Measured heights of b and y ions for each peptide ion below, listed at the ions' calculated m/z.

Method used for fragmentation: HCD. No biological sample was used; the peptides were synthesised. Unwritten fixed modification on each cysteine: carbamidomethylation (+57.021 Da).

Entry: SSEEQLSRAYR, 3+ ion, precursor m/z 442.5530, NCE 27
175.071 [11%] b2,
175.119 [5%] y1,
326.680 [7%] y5²⁺,
383.222 [8%] y6²⁺,
409.219 [1%] y3,
447.251 [19%] y7²⁺,
494.738 [1%] b9²⁺,
511.773 [48%] y8²⁺,
576.294 [100%] y9²⁺,
619.810 [40%] y10²⁺

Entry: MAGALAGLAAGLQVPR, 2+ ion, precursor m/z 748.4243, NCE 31
175.119 [18%] y1,
203.085 [11%] b2,
260.106 [31%] b3,
272.172 [29%] y2,
331.143 [32%] b4,
371.240 [8%] y3,
444.228 [11%] b5,
499.299 [6%] y4,
515.265 [6%] b6,
572.286 [7%] b7,
612.383 [5%] y5,
669.404 [35%] y6,
685.370 [3%] b8,
740.441 [45%] y7,
811.478 [73%] y8,
924.562 [18%] y9,
981.584 [100%] y10,
1052.621 [82%] y11,
1165.705 [27%] y12,
1236.742 [3%] y13

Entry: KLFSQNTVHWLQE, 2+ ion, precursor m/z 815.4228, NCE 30
148.060 [6%] y1,
242.186 [16%] b2,
276.119 [40%] y2,
389.203 [13%] y3,
389.255 [12%] b3,
476.287 [2%] b4,
528.285 [100%] b9²⁺,
575.282 [14%] y4,
604.345 [6%] b5,
621.325 [73%] b10²⁺,
677.867 [55%] b11²⁺,
712.341 [39%] y5,
718.388 [4%] b6,
741.896 [52%] b12²⁺,
751.375 [9%] y12²⁺,
811.410 [6%] y6,
819.436 [6%] b7,
912.457 [3%] y7,
918.504 [39%] b8,
1026.500 [9%] y8,
1055.563 [52%] b9,
1154.559 [3%] y9,
1354.727 [15%] b11,
1388.659 [12%] y11,
1501.743 [2%] y12

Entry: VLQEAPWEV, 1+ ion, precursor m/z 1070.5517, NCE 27
341.218 [3%] b3,
433.208 [3%] y3,
470.261 [6%] b4,
530.261 [100%] y4,
541.298 [20%] b5,
601.298 [16%] y5,
638.351 [5%] b6,
824.430 [5%] b7,
858.399 [4%] y7,
953.473 [11%] b8

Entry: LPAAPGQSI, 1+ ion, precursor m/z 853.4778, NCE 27
132.102 [1%] y1,
211.144 [2%] b2,
219.134 [1%] y2,
282.181 [3%] b3,
347.193 [2%] y3,
353.218 [7%] b4,
404.214 [1%] y4,
450.271 [1%] b5,
501.267 [100%] y5,
507.293 [3%] b6,
572.304 [16%] y6,
635.351 [8%] b7,
643.341 [1%] y7,
722.383 [4%] b8,
740.394 [8%] y8

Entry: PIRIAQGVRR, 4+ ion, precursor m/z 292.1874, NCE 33
166.114 [1%] y2²⁺,
175.119 [51%] y1,
184.126 [5%] b3²⁺,
211.144 [5%] b2,
215.648 [2%] y3²⁺,
240.668 [1%] b4²⁺,
244.159 [6%] y4²⁺,
276.187 [2%] b5²⁺,
308.188 [8%] y5²⁺,
319.202 [19%] y8³⁺,
331.210 [5%] b9³⁺,
340.216 [1%] b6²⁺,
343.706 [24%] y6²⁺,
356.896 [100%] y9³⁺,
367.245 [5%] b3,
368.727 [1%] b7²⁺,
400.248 [37%] y7²⁺,
430.288 [1%] y3,
478.299 [1%] y8²⁺,
480.329 [1%] b4,
487.310 [3%] y4,
551.366 [1%] b5,
615.369 [1%] y5,
686.406 [2%] y6,
736.446 [1%] b7,
799.490 [1%] y7

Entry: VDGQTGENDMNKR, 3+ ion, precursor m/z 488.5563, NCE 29
175.119 [39%] y1,
215.103 [28%] b2,
389.187 [7%] y6²⁺,
482.219 [36%] y8²⁺,
532.743 [62%] y9²⁺,
548.297 [23%] y4,
625.283 [95%] y11²⁺,
663.324 [20%] y5,
682.797 [100%] y12²⁺,
777.367 [21%] y6,
963.431 [24%] y8,
1064.479 [26%] y9

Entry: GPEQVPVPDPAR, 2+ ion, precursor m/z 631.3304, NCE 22
155.081 [1%] b2,
175.119 [1%] y1,
284.124 [7%] b3,
343.209 [9%] y3,
376.208 [1%] y7²⁺,
412.183 [7%] b4,
458.236 [1%] y4,
489.772 [1%] y9²⁺,
511.251 [43%] b5,
555.289 [9%] y5,
602.820 [1%] y11²⁺,
608.304 [1%] b6,
654.357 [1%] y6,
707.372 [6%] b7,
751.410 [100%] y7,
850.478 [8%] y8,
919.452 [4%] b9,
978.537 [2%] y9,
1107.579 [1%] y10

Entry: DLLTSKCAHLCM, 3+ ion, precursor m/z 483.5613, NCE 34
150.058 [100%] y1,
229.118 [97%] b2,
310.089 [100%] y2,
342.202 [8%] b3,
423.173 [14%] y3,
443.250 [8%] b4,
460.201 [14%] y7²⁺,
503.717 [33%] y8²⁺,
513.755 [19%] b9²⁺,
554.241 [61%] y9²⁺,
560.232 [24%] y4,
570.298 [5%] b10²⁺,
610.783 [57%] y10²⁺,
631.269 [10%] y5,
791.300 [33%] y6,
889.445 [5%] b8,
919.395 [17%] y7,
1006.427 [28%] y8,
1107.474 [9%] y9

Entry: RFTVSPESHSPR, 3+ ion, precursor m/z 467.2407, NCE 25
175.119 [5%] y1,
248.635 [30%] y4²⁺,
272.172 [12%] y2,
292.151 [70%] y5²⁺,
296.166 [8%] b5²⁺,
344.692 [2%] b6²⁺,
356.672 [2%] y6²⁺,
359.204 [51%] y3,
405.199 [72%] y7²⁺,
405.224 [8%] b3,
409.214 [6%] b7²⁺,
448.715 [21%] y8²⁺,
452.730 [3%] b8²⁺,
496.263 [37%] y4,
498.249 [2%] y9²⁺,
504.293 [40%] b4,
521.259 [12%] b9²⁺,
548.773 [3%] y10²⁺,
564.775 [11%] b10²⁺,
583.295 [61%] y5,
591.325 [100%] b5,
622.307 [7%] y11²⁺,
712.337 [17%] y6,
809.390 [29%] y7,
817.420 [50%] b7,
896.422 [3%] y8,
904.452 [24%] b8